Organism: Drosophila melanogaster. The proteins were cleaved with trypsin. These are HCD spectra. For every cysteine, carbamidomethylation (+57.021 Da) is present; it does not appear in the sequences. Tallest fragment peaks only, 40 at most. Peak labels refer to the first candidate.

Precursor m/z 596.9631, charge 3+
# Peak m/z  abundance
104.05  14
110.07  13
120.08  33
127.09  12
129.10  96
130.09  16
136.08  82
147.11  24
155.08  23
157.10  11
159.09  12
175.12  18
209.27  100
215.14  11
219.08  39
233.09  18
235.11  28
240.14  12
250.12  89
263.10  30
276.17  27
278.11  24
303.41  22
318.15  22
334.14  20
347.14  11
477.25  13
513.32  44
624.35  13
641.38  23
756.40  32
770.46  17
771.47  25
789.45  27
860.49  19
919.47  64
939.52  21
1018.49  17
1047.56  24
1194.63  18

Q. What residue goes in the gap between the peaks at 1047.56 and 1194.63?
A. Gap of 147.07 observed, consistent with residue mass 147.07 for phenylalanine (F).

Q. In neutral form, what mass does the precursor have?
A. 1787.867 Da, i.e. (m/z − 1.00728) × 3.

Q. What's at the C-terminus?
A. Arginine, written R.

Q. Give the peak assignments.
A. 175.12 y1 | 513.32 y5 | 641.38 y6 | 756.40 y7 | 919.47 y8 | 1047.56 y9 | 1194.63 y10 | 278.11 b2 | 624.35 y6-NH3 | 347.14 b3-H2O | 250.12 a2 | 219.08 internal SM | 276.17 internal FK | 318.15 internal SMV | 104.05 immonium M | 120.08 immonium F | 136.08 immonium Y

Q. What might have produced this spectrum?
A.
1. NYSMVFKYDQPLAGR	near certain

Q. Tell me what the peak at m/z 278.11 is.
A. m/z 278.11 is b2: the first 2 residues (NY), charge 1+.

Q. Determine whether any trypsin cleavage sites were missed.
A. 1 skipped, after K7.